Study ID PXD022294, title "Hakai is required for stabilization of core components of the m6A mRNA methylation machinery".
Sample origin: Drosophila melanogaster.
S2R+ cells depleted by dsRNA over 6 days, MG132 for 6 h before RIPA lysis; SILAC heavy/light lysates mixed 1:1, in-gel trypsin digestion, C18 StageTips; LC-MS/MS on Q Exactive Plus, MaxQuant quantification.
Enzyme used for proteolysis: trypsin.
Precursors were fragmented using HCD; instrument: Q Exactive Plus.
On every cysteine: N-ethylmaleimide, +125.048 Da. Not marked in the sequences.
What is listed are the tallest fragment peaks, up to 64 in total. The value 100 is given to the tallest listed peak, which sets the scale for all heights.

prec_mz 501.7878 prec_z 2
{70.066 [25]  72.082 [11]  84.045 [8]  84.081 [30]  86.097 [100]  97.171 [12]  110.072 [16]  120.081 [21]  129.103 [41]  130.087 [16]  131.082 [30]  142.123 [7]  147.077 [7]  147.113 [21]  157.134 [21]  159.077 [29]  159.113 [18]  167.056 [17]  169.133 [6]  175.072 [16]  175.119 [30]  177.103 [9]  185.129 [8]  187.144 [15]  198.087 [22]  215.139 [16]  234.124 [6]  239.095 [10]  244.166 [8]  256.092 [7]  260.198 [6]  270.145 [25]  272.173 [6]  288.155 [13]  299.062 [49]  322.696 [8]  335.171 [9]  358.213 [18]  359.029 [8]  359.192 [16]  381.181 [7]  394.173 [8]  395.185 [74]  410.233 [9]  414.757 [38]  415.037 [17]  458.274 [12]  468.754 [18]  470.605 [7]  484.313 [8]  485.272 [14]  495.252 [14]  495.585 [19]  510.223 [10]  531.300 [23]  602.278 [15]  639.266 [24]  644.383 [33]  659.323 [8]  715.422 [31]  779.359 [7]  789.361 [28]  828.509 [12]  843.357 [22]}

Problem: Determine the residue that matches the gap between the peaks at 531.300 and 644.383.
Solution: Between the peaks lies a gap of 113.083, matching leucine or isoleucine (L/I), for which the residue mass is 113.084.

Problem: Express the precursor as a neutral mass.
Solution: The neutral mass is 1001.561 Da, from (m/z − 1.00728) × 2.

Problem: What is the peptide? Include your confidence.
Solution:
- SSLAINNKR: firm, 99%

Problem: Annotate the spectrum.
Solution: y1 at 175.119; y4 at 531.300; y5 at 644.383; y5++ at 322.696; y6 at 715.422; y6++ at 358.213; y7 at 828.509; y7++ at 414.757; y8++ at 458.274; b2 at 175.072; b3 at 288.155; b4 at 359.192; b3-H2O at 270.145; a2 at 147.077; imm(K-NH3) at 84.081; imm(L/I) at 86.097

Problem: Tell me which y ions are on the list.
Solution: y1, y4, y5, y6, y7 and y8.

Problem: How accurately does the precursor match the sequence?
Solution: The error is -0.7 ppm, given a calculated m/z of 501.7882.

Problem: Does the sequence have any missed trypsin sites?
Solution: Missed cleavage count: 1; located after K8.

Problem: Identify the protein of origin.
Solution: Non-specific lethal 1, isoform M (nsl1, E2QD16), residues 76 to 84 (shared; other genes: 2).